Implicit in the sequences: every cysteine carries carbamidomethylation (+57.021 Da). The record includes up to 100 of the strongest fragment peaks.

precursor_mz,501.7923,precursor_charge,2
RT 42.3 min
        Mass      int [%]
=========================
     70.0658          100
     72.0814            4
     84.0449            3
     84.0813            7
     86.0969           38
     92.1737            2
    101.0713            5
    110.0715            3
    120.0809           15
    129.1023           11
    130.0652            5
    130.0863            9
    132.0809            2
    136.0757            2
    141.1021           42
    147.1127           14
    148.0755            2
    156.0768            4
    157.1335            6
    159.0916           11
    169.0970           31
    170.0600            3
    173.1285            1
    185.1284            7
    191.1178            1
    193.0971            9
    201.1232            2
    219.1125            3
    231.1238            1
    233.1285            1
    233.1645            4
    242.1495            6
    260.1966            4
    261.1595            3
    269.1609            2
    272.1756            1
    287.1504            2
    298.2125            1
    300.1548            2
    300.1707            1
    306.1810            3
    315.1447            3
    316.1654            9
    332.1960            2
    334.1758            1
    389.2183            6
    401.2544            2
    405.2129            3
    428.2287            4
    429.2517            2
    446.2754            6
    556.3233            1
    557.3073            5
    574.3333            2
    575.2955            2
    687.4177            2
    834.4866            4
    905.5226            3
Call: PAFIQWLK [0.99]
Modified residues: none | Molecular formula: C51H75N11O10 | Calculated mass: 1001.5698 Da | Mass error: +0.2 ppm | Backbone bonds with an ion: 7 of 7 | Protein match: Methyl-accepting chemotaxis protein (VSAL_I1636, B6EMD7) | Residues: 158-165 | Organism: Aliivibrio salmonicida | Precursor neutral mass: 1001.570 Da
Peak annotations: {"y1": 147.1127, "y2": 260.1966, "y3": 446.2754, "y4": 574.3333, "y5": 687.4177, "y6": 834.4866, "y7": 905.5226, "b2": 169.0970, "b3": 316.1654, "b4": 429.2517, "b5": 557.3073, "y1-H2O": 129.1023, "y1-NH3": 130.0863, "y4-H2O": 556.3233, "a2": 141.1021, "a4": 401.2544, "internal-AF-CO": 191.1178, "internal-AF": 219.1125, "internal-FI-CO": 233.1645, "internal-IQ": 242.1495, "internal-FI": 261.1595, "internal-WL-CO": 272.1756, "internal-QW-CO": 287.1504, "internal-WL": 300.1707, "internal-QW": 315.1447, "internal-AFI": 332.1960, "internal-FIQ": 389.2183, "internal-IQW": 428.2287, "internal-FIQW": 575.2955, "imm(P)": 70.0658, "imm(Q-NH3)": 84.0449, "imm(K-NH3)": 84.0813, "imm(L/I)": 86.0969, "imm(Q)": 101.0713, "imm(F)": 120.0809, "imm(W)": 159.0916}

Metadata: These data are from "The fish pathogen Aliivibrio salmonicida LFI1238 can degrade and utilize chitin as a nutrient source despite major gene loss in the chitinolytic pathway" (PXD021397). Sample source (organism): Aliivibrio salmonicida LFI1238. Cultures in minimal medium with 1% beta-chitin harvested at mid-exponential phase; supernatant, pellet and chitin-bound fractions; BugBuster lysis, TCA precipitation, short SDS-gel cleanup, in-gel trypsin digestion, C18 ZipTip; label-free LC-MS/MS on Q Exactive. Protease: trypsin. Spectra were acquired by HCD fragmentation; the instrument was Q Exactive.